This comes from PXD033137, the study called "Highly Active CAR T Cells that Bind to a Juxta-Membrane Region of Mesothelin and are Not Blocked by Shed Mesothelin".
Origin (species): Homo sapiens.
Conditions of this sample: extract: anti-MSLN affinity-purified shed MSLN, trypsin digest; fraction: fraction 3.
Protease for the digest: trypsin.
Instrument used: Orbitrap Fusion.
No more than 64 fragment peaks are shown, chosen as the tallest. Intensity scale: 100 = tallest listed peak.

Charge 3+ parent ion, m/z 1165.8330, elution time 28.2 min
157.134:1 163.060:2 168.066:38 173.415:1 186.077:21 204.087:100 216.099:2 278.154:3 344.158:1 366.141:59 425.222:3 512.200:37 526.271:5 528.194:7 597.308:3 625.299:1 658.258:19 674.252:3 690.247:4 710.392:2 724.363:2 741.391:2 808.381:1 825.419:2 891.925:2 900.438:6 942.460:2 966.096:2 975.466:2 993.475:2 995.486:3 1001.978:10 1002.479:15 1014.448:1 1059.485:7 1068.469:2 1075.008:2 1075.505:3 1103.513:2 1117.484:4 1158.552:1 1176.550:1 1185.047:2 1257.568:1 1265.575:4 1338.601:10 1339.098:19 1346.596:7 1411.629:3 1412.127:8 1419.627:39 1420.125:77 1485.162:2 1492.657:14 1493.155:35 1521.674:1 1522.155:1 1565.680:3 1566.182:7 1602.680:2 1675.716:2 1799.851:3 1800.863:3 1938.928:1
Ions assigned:
mz,ion
204.087,HexNAc
366.141,HexHexNAc
168.066,HexNAc-2H2O
512.200,HexHexNAcFuc
186.077,HexNAc-H2O
1002.479,Y1(2+) 13C
1001.978,Y1(2+)
1346.596,Y5(2+)
528.194,Hex2HexNAc
1059.485,y9
900.438,Y0(2+)
526.271,y4
1265.575,Y4(2+)
1075.505,Y1+Fuc(2+) 13C
995.486,y9-CH4SO
425.222,y3
278.154,y2
597.308,y5
710.392,y6
1075.008,Y1+Fuc(2+)
724.363,b7-NH3
741.391,b7
216.099,internal-SQ
1103.513,Y2(2+)
825.419,y7
975.466,b9
1176.550,Y2+Fuc(2+)
157.134,a2
808.381,y14(2+)
1158.552,y10
625.299,b6-NH3
344.158,internal-SQQ
Top hit: ALSQQNVSM[Oxidation]DLATFMK with an N-glycan of about 1696 Da, composition not settled [0.90]